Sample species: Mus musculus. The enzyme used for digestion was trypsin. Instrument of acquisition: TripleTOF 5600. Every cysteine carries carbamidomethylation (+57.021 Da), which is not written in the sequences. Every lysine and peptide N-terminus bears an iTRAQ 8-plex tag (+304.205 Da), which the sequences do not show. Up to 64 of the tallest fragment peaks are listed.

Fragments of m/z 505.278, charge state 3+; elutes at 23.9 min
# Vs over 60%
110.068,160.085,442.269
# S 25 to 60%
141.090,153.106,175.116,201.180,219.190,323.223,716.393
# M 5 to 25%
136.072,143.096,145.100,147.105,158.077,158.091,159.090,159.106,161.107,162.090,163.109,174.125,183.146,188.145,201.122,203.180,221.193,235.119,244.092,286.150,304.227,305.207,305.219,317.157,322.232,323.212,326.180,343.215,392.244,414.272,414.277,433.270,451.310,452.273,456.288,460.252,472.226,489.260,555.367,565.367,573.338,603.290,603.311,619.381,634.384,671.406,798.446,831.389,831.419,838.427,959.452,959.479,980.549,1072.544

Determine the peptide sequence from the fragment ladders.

Precursor (3+) at m/z 505.278: neutral mass 1512.812 Da.

y-ion ladder, read starting at the C-terminus, from H2O plus a proton (19.018):
y1 175.116: +156.098 = R
y3 489.260: +314.144 = possibly Q + W (order not shown)
y4 603.290: +114.030 = N
y5 716.393: +113.103 = L/I
y6 831.419: +115.026 = D
y7 959.479: +128.060 = Q
y8 1072.544: +113.065 = L/I
The whole peptide (MH+) lies 441.28 above the last y ion, matching H with the terminal +304.21

b series | from N-terminus | start H+ (1.007):
b1 442.269: +441.262 = H with the terminal +304.21
b2 555.367: +113.098 = L/I
b4 798.446: +243.079 = possibly D + Q, or E + N (order not shown)

Reading, N- to C-terminus: HLQDLN[314.144]R (unresolved stretches are given as masses). Read L as L or I.

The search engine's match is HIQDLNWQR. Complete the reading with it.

- WQ: calculated 314.138, observed 314.144
Calculated mass 1512.810 Da; observed 1512.812 Da.

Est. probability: 99%
Annotated peaks:
| m/z | ion |
|---|---|
| 442.269 | b1 |
| 175.116 | y1 |
| 716.393 | y5 |
| 959.479 | y7 |
| 159.090 | imm W |
| 831.419 | y6 |
| 489.260 | y3 |
| 286.150 | y2-NH3 |
| 603.290 | y4 |
| 555.367 | b2 |
| 158.091 | y1-NH3 |
| 798.446 | b4 |
| 472.226 | y3-NH3 |
| 1072.544 | y8 |
| 414.277 | a1 |